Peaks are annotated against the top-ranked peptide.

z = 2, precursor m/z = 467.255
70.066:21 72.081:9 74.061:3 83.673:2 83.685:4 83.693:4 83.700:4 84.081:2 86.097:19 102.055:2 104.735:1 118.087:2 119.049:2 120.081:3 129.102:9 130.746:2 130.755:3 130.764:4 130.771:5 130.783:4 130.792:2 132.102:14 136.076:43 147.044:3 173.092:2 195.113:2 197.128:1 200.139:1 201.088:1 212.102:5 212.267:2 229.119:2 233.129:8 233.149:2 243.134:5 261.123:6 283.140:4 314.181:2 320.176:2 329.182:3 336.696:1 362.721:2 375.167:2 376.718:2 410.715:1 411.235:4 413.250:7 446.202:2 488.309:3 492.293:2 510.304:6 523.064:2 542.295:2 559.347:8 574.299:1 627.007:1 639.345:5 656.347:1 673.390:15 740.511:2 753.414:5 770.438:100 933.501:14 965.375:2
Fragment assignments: 70.066 Imm-P; 72.081 Imm-V; 84.081 Imm-K-NH3; 86.097 Imm-L/I; 102.055 Imm-E; 132.102 y_1; 136.076 Imm-Y; 200.139 internal AK; 212.102 internal PN; 229.119 internal VE; 233.129 a_2; 243.134 y_2-H2O; 261.123 b_2; 283.140 internal PNA; 314.181 internal NAK; 375.167 b_3; 376.718 y_7-H2O 2+; 411.235 internal PNAK; 413.250 internal NAKV; 446.202 b_4; 488.309 y_4; 510.304 internal PNAKV; 559.347 y_5; 574.299 b_5; 639.345 internal PNAKVE; 656.347 b_6-NH3; 673.390 y_6; 753.414 y_7-NH3; 770.438 y_7; 933.501 prec
Proposed peptides:
- YPNAKVEL	0.99
Share of listed intensity explained: 79% | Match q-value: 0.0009 | Protein: PDZ and LIM domain protein 4 (PDLIM4, P50479) | Position in protein: 322-329 | Precursor neutral mass: 932.495 Da | Residues whose order the peaks leave open: V6-E7

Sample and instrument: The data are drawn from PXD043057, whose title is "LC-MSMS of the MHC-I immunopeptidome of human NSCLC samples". Derived from Homo sapiens. Peptides analyzed as is, no protease digest. What were the spectra measured on? orbitrap.